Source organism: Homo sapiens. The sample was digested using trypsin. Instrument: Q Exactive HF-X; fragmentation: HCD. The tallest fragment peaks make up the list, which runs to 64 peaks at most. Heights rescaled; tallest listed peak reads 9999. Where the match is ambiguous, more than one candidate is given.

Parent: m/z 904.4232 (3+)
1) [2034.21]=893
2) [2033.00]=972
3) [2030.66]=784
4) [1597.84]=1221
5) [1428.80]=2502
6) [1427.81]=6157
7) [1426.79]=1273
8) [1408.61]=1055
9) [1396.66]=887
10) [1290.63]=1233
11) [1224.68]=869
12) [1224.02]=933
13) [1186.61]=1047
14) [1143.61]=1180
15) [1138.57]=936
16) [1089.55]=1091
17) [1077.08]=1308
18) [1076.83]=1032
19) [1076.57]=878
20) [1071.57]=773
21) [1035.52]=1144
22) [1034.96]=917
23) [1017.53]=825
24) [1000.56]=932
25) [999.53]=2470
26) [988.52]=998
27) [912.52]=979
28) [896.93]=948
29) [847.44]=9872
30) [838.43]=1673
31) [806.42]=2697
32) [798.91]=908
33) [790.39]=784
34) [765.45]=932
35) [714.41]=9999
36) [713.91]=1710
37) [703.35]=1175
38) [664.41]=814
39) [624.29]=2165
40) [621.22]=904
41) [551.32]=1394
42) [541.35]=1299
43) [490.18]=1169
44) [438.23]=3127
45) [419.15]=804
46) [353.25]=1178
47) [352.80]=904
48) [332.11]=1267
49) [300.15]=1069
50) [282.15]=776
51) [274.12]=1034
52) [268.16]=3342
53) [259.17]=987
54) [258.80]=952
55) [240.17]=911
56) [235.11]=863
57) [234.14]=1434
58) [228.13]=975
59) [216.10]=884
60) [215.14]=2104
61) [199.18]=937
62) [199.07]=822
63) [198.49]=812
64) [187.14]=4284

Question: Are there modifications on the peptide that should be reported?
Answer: Modifications to report: none.

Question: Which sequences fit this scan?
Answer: SDESAMSFYPPSLNDASFTLIGFSK (prob. 99%)

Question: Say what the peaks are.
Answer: y2 (234.14) | y4 (438.23) | y5 (551.32) | y6 (664.41) | y7 (765.45) | y8 (912.52) | y9 (999.53) | y15++ (798.91) | y16++ (847.44) | b3 (332.11) | b5 (490.18) | b6 (621.22) | y15-NH3++ (790.39) | y16-H2O++ (838.43) | int(PPS) (282.15)

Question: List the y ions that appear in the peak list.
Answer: y2, y4, y5, y6, y7, y8, y9, y15 and y16.

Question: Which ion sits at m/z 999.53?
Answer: You are looking at y9 at m/z 999.53, which corresponds to the last 9 residues (SFTLIGFSK), charge 1+.

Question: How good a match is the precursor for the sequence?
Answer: m/z (calc) = 904.4230; error = +0.2 ppm.

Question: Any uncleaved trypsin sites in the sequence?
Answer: None were missed.